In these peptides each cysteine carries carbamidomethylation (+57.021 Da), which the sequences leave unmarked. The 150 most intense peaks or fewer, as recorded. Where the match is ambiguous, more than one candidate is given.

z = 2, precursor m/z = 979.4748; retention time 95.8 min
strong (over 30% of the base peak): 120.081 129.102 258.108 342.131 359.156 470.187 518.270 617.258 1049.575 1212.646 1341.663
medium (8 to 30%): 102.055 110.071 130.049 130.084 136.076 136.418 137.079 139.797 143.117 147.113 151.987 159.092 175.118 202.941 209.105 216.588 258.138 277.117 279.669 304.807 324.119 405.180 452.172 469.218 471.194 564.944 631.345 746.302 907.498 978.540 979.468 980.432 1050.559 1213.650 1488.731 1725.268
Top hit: [Gln->pyro-Glu]-QTEQFEYAAYIIHAYK, 99%
Calculated mass: 1956.9258 Da
Explained intensity: 74%
Bond coverage: 9 of 15
Source protein: Toll-like receptor 3 (TLR3, O15455)
Position in protein: 750-765
Protein's organism: Homo sapiens
Fragment matches: 147.113 y1, 518.270 y4, 631.345 y5, 907.498 y7, 1049.575 y9, 1212.646 y10, 1341.663 y11, 1488.731 y12, 342.131 b3, 470.187 b4, 617.258 b5, 746.302 b6, 129.102 y1-H2O, 130.084 y1-NH3, 324.119 b3-H2O, 452.172 b4-H2O, 979.468 precursor^2, 258.108 int. EQ, 277.117 int. FE, 359.156 int. TEQ, 102.055 imm E, 110.071 imm H, 120.081 imm F, 136.076 imm Y, 471.194 b4 isotope, 1213.650 y10 isotope

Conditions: In terms of species, the sample is from Homo sapiens. The sample: material: liver tissue; method: LC-MS/MS, Q Exactive HF. Proteins were proteolysed with trypsin. The technique used to fragment the peptides was HCD.